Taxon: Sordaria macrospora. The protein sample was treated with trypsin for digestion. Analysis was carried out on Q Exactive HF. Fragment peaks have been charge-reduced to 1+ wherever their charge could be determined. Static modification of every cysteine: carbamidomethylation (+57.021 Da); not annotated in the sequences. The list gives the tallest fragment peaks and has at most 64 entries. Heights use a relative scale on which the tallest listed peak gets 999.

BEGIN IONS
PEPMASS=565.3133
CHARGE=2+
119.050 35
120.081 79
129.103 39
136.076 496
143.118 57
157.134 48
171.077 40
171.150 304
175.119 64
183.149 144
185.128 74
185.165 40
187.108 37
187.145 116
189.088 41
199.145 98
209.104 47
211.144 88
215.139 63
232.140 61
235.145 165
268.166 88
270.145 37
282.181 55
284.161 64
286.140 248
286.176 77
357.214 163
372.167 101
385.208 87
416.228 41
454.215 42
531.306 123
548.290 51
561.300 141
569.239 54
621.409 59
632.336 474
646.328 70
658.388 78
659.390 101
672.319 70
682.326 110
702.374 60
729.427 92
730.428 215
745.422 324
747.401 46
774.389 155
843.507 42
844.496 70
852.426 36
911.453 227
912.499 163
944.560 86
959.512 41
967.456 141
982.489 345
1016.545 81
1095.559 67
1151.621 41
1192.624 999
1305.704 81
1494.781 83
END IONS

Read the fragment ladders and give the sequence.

Neutral mass 1128.612 Da (precursor m/z 565.3133, 2+).

y series from the C-terminal end, starting value H2O + H+ (19.018):
y1 175.119: +156.101 = R
y2 232.140: +57.021 = G
y? 561.300: +329.160 = residues not identified by this step
y? 632.336: +71.036 = A
y? 745.422: +113.086 = L/I
y? 844.496: +99.074 = V
y? 959.512: +115.016 = D
y? 1016.545: +57.033 = G
MH+ minus the last y ion: 113.07 = L/I

We read the b series from the N-terminus, starting from a proton (1.007):
b? 286.140: +285.133 = a mass that would fit E + R, or V + W
b? 385.208: +99.068 = V

Combined: LGDVLA<329.160>GR. These steps give only the mass of each gap. Leu and Ile weigh the same, so both are written L.

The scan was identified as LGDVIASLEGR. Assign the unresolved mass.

329.160 Da is SLE, whose residues add up to 329.159.
The peptide's calculated mass is 1128.614 Da.

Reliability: confident
Fragment assignments: 143.12: a2, 175.12: y1, 232.14: y2, 286.14: b3, 357.21: a4, 385.21: b4, 561.30: y5, 632.34: y6, 745.42: y7, 844.50: y8, 959.51: y9, 1016.55: y10